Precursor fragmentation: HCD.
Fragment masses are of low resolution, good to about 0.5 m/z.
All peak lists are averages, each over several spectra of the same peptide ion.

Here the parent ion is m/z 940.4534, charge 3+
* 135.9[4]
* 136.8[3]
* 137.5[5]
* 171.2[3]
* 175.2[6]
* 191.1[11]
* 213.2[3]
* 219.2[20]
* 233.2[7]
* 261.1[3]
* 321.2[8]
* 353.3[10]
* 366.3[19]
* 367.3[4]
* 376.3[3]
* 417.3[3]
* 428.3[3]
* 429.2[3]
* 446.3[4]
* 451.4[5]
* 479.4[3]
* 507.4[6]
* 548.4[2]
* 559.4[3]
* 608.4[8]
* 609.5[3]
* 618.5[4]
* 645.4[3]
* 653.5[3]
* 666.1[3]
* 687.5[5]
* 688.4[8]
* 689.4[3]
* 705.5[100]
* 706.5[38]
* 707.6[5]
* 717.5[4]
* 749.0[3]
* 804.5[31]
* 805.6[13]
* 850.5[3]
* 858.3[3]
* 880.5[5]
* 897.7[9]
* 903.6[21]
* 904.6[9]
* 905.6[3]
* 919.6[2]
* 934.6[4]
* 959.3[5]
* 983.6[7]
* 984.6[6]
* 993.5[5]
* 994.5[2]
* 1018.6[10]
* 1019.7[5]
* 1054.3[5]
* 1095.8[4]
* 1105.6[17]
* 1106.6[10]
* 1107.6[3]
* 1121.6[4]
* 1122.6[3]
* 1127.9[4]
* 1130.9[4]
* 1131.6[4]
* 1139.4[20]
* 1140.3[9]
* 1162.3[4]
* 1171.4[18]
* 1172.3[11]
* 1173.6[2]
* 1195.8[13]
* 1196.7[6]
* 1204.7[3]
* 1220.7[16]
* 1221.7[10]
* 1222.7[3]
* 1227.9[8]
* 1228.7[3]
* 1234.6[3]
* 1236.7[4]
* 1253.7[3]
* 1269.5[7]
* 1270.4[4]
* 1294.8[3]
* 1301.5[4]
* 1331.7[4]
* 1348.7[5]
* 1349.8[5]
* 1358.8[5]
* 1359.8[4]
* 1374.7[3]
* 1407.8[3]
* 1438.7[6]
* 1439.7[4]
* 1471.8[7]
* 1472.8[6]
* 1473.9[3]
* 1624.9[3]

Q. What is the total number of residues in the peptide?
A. Its length is 24 residues.

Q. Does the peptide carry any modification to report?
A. Yes, the following: oxidation on M6.

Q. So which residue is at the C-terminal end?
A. R = arginine.

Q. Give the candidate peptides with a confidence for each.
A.
1) FAFISM(+15.99)NRPDYLQDSDVVPTGFQR 99%

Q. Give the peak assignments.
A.
705.5 y6+
706.5 y6+ iso1
804.5 y7+
903.6 y8+
219.2 b2+
366.3 b3+
1171.4 y20++
1105.6 y10+
1220.7 y11+
1195.8 b10+
805.6 y7+ iso1
191.1 a2+
353.3 y6++
1221.7 y11+ iso1
1018.6 y9+
904.6 y8+ iso1
608.4 y5+
1227.9 y21++
688.4 y6-NH3+
983.6 b8+
1471.8 b12+
1196.7 b10+ iso1
1472.8 b12+ iso1
175.2 y1+
507.4 y4+
1358.8 b11+
1019.7 y9+ iso1
1348.7 y12+
1054.3 y18++
1349.8 y12+ iso1
451.4 a4+
687.5 y6-H2O+
367.3 b3+ iso1
1359.8 b11+ iso1
1331.7 y12-NH3+
689.4 y6-NH3+ iso1
609.5 y5+ iso1
1624.9 y14+
479.4 b4+
548.4 b5-H2O+

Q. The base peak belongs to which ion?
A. Peak m/z 705.5 -> y6+: the last 6 residues (PTGFQR), charge 1+.